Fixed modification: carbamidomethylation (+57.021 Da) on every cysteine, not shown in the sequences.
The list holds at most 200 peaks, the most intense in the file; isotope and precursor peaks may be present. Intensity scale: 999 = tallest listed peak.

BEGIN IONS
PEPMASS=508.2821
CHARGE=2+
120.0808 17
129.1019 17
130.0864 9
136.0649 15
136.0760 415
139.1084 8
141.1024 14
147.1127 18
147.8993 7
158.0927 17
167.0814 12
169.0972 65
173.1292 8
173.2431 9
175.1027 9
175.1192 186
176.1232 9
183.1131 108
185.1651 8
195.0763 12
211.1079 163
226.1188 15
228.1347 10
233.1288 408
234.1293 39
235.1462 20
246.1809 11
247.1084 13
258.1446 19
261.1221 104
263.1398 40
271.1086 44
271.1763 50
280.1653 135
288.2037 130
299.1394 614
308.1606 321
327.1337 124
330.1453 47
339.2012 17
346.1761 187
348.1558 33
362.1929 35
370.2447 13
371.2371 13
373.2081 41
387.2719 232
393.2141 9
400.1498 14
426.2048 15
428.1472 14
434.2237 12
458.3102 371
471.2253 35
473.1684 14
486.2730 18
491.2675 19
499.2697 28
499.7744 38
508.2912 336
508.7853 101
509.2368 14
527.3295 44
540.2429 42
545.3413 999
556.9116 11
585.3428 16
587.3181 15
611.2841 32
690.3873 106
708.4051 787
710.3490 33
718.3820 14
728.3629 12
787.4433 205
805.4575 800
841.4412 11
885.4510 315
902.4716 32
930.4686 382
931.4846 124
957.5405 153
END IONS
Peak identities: 175.1192 is y1, 288.2037 is y2, 387.2719 is y3, 458.3102 is y4, 545.3413 is y5, 708.4051 is y6, 805.4575 is y7, 902.4716 is y8, 211.1079 is b2, 308.1606 is b3, 471.2253 is b4, 728.3629 is b7, 841.4412 is b8, 158.0927 is y1-NH3, 271.1763 is y2-NH3, 370.2447 is y3-NH3, 527.3295 is y5-H2O, 690.3873 is y6-H2O, 787.4433 is y7-H2O, 885.4510 is y8-NH3, 540.2429 is b5-H2O, 611.2841 is b6-H2O, 710.3490 is b7-H2O, 183.1131 is a2, 280.1653 is a3, 499.7744 is precursor-NH3²⁺, 167.0814 is internal-N[-17.0265]P-CO, 195.0763 is internal-N[-17.0265]P, 233.1288 is internal-PY-CO, 258.1446 is internal-SAV, 261.1221 is internal-PY, 330.1453 is internal-PYS-H2O, 348.1558 is internal-PYS, 136.0760 is Imm-Y, 176.1232 is y1+i, 234.1293 is internal-PY-CO+i
Sequence: LN[-17.0265]PYSAVLR
Confidence in the match: 0.75
Alternative assignments: none of these, probability 0.25
Precursor neutral mass: 1014.550 Da

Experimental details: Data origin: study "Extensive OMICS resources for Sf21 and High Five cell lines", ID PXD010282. Organisms in this study: Spodoptera frugiperda and Trichoplusia ni. Sample details: strain: High Five; material: cells; extract: tryptic peptides, high pH reversed-phase prefractionated; method: MaxQuant Andromeda peak list, HCD FTMS. Proteins were digested with trypsin. The software merged each recognised isotope cluster into one peak at charge 1.